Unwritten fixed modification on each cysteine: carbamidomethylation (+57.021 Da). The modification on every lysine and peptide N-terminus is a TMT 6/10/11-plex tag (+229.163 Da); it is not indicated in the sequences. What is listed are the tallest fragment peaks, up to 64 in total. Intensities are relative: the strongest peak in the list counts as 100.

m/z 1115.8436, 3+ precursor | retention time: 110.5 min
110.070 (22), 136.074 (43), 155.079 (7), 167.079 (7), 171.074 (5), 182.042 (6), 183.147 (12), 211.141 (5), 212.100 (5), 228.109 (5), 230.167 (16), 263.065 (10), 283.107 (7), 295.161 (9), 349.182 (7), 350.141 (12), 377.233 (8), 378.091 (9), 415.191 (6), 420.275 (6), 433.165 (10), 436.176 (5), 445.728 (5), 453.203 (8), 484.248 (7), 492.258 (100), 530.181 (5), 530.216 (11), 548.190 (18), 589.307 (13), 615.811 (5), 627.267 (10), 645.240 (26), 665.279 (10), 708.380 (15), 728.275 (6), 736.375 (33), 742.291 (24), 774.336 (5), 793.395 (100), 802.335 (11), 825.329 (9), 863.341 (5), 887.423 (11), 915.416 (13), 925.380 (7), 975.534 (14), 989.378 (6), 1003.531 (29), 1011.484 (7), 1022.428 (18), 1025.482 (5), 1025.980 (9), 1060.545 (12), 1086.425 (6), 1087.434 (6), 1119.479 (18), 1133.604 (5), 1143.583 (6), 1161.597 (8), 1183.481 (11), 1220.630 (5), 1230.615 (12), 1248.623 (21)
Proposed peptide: FDPFGPIGTSPSGPNPDHLPPPGYDDM[+15.9949]YL
Estimated confidence: very likely
Calculated monoisotopic mass: 3344.5539 Da
Mass error: -13.4 ppm
Backbone bonds with an ion: 14 of 28
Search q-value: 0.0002
Species: Mus musculus
Precursor neutral mass: 3344.509 Da
Stretches of unproven order: P6-I7, P11-H18, P22-M27, Y28-L29
Peak assignments:
y2	295.161
y8	989.378
y9	1086.425
y10	1183.481
b1	377.233
b2	492.258
b3	589.307
b4	736.375
b5	793.395
b7	1003.531
b8	1060.545
b9	1161.597
b10	1248.623
b18^2+	1025.482
y8-CH4SO	925.380
y9-CH4SO	1022.428
y10-CH4SO	1119.479
b9-H2O	1143.583
b10-H2O	1230.615
a4	708.380
a7	975.534
a9	1133.604
a10	1220.630
int(GP)	155.079
int(PI-CO)	183.147
int(PI)	211.141
int(PN)	212.100
int(DM[+15.9949])	263.065
int(PPPG)	349.182
int(PDH)	350.141
int(DDM[+15.9949])	378.091
int(PPGY)	415.191
int(PGYD)	433.165
int(PSGPN)	453.203
int(PPGYD)	530.216
int(PGYDD)	548.190
int(PPPGYD)	627.267
int(PPGYDD)	645.240
immonium H	110.070
immonium Y	136.074
cleaved tag	230.167
b18^2+ 13C	1025.980
y9 13C	1087.434

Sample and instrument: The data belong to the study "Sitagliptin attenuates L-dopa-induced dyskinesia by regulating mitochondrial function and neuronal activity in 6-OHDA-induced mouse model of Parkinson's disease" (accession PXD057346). Sampled organism(s): Mus musculus. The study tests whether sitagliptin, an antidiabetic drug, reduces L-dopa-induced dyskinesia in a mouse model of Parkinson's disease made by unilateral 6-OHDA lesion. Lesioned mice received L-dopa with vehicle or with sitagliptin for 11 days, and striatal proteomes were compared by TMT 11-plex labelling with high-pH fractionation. The sample: run type: fraction series; material: striatum; mixed conditions: vehicle + L-dopa and sitagliptin + L-dopa; fraction: fraction 07. Digestion enzyme: trypsin. Spectra were acquired by HCD fragmentation; the instrument was Orbitrap Exploris 240.